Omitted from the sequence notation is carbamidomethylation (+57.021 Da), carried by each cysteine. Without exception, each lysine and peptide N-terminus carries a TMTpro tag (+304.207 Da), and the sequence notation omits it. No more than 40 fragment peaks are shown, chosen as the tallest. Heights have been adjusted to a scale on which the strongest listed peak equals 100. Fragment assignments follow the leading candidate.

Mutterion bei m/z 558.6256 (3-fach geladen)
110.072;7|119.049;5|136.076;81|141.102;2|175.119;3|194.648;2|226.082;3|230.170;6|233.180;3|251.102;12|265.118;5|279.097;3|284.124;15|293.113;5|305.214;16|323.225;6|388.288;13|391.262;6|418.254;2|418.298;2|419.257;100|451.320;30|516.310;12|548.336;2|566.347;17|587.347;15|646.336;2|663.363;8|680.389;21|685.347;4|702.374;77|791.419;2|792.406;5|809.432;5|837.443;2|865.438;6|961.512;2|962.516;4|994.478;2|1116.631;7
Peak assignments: 451.32 is y1 +K, 566.35 is y2 +D, 680.39 is y3 +N, 809.43 is y4 +E, 419.26 is b1 +N, 516.31 is b2 +P, 587.35 is b3 +A, 702.37 is b4 +D, 865.44 is b5 +Y, 994.48 is b6 +E, 548.34 is y2-H2O, 663.36 is y3-NH3, 791.42 is y4-H2O, 792.41 is y4-NH3, 685.35 is b4-NH3, 391.26 is a1, 837.44 is a5, 251.10 is internal-DY-CO, 265.12 is internal-YE-CO, 279.10 is internal-DY, 284.12 is internal-PAD, 293.11 is internal-YE, 136.08 is immonium Y, 305.21 is cleaved tag
Assignment: NPADYENDK
Probability: 0.99
Molecular formula: C60[13C]14H114N14[15N]4O25
Mass error: -0.2 ppm
Share of listed intensity explained: 86%
Bond coverage: 8 of 8
Protein match: Cytochrome b-c1 complex subunit 8 (LOC103061502, A0A9F2NQI5)
Position in protein: 73-81
Species: Python bivittatus
Observed mass: 1672.855 Da

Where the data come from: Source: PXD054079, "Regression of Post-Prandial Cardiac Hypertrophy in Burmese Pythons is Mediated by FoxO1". The sample is from Python bivittatus. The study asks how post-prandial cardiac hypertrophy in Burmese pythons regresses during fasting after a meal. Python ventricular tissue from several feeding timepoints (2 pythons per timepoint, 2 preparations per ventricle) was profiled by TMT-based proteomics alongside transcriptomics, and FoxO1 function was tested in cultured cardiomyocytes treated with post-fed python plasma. Experimental condition: material: heart ventricle tissue; mixed: pooled feeding timepoints (TMT multiplex). Digestion of the proteins employed trypsin. Instrument of acquisition: Q Exactive HF-X. Charge deconvolution was applied to those fragments whose charge was readable.